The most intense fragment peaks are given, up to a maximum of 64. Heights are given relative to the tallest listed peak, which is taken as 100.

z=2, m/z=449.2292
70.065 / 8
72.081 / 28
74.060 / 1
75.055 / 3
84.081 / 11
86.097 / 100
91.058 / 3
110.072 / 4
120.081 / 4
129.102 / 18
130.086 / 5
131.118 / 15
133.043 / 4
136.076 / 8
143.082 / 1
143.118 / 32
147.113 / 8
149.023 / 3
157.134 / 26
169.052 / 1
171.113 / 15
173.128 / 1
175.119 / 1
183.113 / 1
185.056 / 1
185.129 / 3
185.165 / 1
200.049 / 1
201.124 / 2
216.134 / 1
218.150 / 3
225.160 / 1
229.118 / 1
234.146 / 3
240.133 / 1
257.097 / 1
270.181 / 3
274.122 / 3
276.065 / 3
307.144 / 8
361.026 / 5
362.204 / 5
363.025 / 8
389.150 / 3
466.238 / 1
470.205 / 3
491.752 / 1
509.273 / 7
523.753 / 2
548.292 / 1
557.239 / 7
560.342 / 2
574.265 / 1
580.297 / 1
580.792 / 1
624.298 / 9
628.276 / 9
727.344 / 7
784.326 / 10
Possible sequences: {"GIVASYC(cam)K": "99%"}
Formula: C39H64N10O12S | Monoisotopic mass: 896.4426 Da | Bond coverage: 6 of 7 | Protein: Long chain fatty acid elongase 1 (elo-1, G5EEE5) | Position in protein: 107-114 | Organism: Caenorhabditis elegans | Precursor neutral mass: 896.444 Da | Order not fixed by the main ion series: G1-I2
Assignments: {"imm(V)": 72.08, "imm(K-NH3)": 84.08, "imm(L/I)": 86.10, "y1-H2O": 129.10, "y1-NH3": 130.09, "imm(C(cam))": 133.04, "imm(Y)": 136.08, "a2": 143.12, "y1": 147.11, "b2": 171.11, "b3": 270.18, "y2": 307.14, "y3": 470.21, "y4": 557.24, "y5": 628.28, "y6": 727.34}
Further peaks fit a co-eluting peptide: LC(cam)DFGSAK, 2+, precursor 449.21. Ions: y2 218.15, b2 274.12, y4 362.20, b3 389.15, y5 509.27, y6 624.30, y7 784.33

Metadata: Organism of origin: Caenorhabditis elegans. Sample details: material: whole animals, neuronal proteins labelled by TurboID; genotype: pan-neuronal pkc-1(A160E) gain of function; pan-neuronal TurboID; time: young adult; extract: streptavidin-enriched proteins, total peptides. Protease for the digest: trypsin. The measurements used Q Exactive HF as the mass spectrometer and HCD for fragmentation.